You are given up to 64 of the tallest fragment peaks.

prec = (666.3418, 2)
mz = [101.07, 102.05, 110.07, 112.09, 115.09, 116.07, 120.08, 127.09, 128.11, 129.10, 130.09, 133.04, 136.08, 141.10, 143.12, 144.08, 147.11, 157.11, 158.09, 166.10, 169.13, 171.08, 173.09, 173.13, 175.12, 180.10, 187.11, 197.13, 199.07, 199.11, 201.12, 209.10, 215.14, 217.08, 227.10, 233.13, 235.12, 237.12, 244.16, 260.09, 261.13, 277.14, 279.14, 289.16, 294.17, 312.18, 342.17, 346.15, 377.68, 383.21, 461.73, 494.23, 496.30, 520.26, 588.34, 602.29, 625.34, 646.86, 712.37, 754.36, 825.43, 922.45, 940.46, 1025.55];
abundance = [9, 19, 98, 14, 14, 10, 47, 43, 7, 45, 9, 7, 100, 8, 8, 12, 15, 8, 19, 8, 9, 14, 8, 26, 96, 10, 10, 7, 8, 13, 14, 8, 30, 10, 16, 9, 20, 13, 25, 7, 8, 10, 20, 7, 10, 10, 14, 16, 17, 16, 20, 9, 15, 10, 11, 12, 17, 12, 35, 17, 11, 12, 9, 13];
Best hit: RHPEYAVSLM[Oxidation]L
Confidence in the match: 85%
Next best: none
Calculated monoisotopic mass: 1330.6704 Da
Mass error: -1.0 ppm
Explained intensity: 34%
Cleavages seen: 6 of 10
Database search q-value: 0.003
Species: Vicugna pacos
Neutral mass: 1330.669 Da
Order taken from the database: R1-H2, P3-E4, V7-S8, M10-L11
Fragment assignments:
279.14 → y2
294.17 → b2
520.26 → b4
342.17 → b5++
754.36 → b6
377.68 → b6++
940.46 → b8
215.14 → y2-CH4SO
261.13 → y2-H2O
277.14 → b2-NH3
922.45 → b8-H2O
461.73 → b8-H2O++
102.05 → Imm-E
110.07 → Imm-H
112.09 → Imm-R-NH3
136.08 → Imm-Y

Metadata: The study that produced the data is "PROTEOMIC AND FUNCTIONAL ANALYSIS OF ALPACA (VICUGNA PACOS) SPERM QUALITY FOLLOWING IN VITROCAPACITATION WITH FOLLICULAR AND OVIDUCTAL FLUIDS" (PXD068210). The sample under study is from Vicugna pacos. The study asks how follicular fluid and oviductal fluid from the peri-ovulatory female tract shape alpaca sperm capacitation. Pooled sperm were incubated in Fert-TALP alone or with 20% follicular or oviductal fluid, and sperm function and proteomes were compared. The fluids themselves were also profiled. The runs here are duplicate injections of pooled follicular fluid. Conditions of this sample: material: follicular fluid; time: preovulatory (7-9 mm follicles). The protein sample was treated with trypsin for digestion. Data were collected with HCD fragmentation on Q Exactive.